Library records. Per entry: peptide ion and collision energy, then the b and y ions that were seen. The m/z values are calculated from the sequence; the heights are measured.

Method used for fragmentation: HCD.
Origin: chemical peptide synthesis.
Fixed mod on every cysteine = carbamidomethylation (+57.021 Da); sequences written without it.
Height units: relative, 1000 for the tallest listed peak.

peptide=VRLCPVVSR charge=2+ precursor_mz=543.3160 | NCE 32
(175.119, 1000) <y1>
(256.177, 270) <b2>
(262.151, 150) <y2>
(279.174, 50) <y5^2+>
(313.676, 30) <b5^2+>
(359.189, 40) <y6^2+>
(361.219, 60) <y3>
(363.210, 70) <b6^2+>
(369.261, 90) <b3>
(460.288, 40) <y4>
(529.292, 260) <b4>
(557.341, 660) <y5>
(717.371, 230) <y6>
(725.413, 200) <b6>
(824.481, 130) <b7>
(830.455, 290) <y7>
(911.513, 60) <b8>

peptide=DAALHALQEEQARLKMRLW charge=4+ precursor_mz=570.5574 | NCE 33
(187.071, 719) <b2>
(205.097, 18) <y1>
(258.108, 175) <b3>
(290.148, 35) <b6^2+>
(410.719, 35) <b8^2+>
(501.805, 18) <y7^2+>
(508.251, 53) <b5>
(537.324, 123) <y8^2+>
(579.289, 158) <b6>
(591.326, 18) <y14^3+>
(601.353, 386) <y9^2+>
(605.323, 53) <y4>
(637.012, 1000) <y15^3+>
(665.874, 456) <y10^2+>
(674.707, 263) <y16^3+>
(692.373, 193) <b7>
(698.386, 895) <y17^3+>
(722.065, 123) <y18^3+>
(730.396, 631) <y11^2+>
(794.425, 298) <y12^2+>
(820.431, 35) <b8>
(850.967, 263) <y13^2+>
(886.485, 438) <y14^2+>
(955.015, 70) <y15^2+>

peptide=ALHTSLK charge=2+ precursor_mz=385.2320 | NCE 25
(147.113, 200) <y1>
(185.128, 110) <b2>
(260.197, 30) <y2>
(293.171, 1000) <y5^2+>
(322.187, 140) <b3>
(347.229, 90) <y3>
(349.713, 240) <y6^2+>
(423.235, 40) <b4>
(448.277, 280) <y4>
(510.267, 60) <b5>
(585.336, 630) <y5>
(623.351, 50) <b6>
(698.420, 50) <y6>

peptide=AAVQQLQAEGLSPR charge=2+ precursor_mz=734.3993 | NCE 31
(143.081, 68) <b2>
(175.119, 338) <y1>
(242.150, 284) <b3>
(272.172, 311) <y2>
(359.204, 392) <y3>
(370.208, 230) <b4>
(498.267, 135) <b5>
(529.309, 459) <y5>
(611.351, 81) <b6>
(658.352, 406) <y6>
(729.389, 757) <y7>
(857.448, 1000) <y8>
(970.532, 824) <y9>
(1098.590, 716) <y10>
(1226.649, 324) <y11>

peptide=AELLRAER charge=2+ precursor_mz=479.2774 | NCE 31
(175.119, 790) <y1>
(201.087, 600) <b2>
(266.154, 30) <y4^2+>
(304.162, 50) <y2>
(314.171, 240) <b3>
(322.696, 60) <y5^2+>
(375.199, 260) <y3>
(379.238, 1000) <y6^2+>
(427.255, 20) <b4>
(443.759, 50) <y7^2+>
(531.300, 30) <y4>
(583.356, 160) <b5>
(644.384, 30) <y5>
(654.393, 40) <b6>
(757.468, 30) <y6>
(783.436, 430) <b7>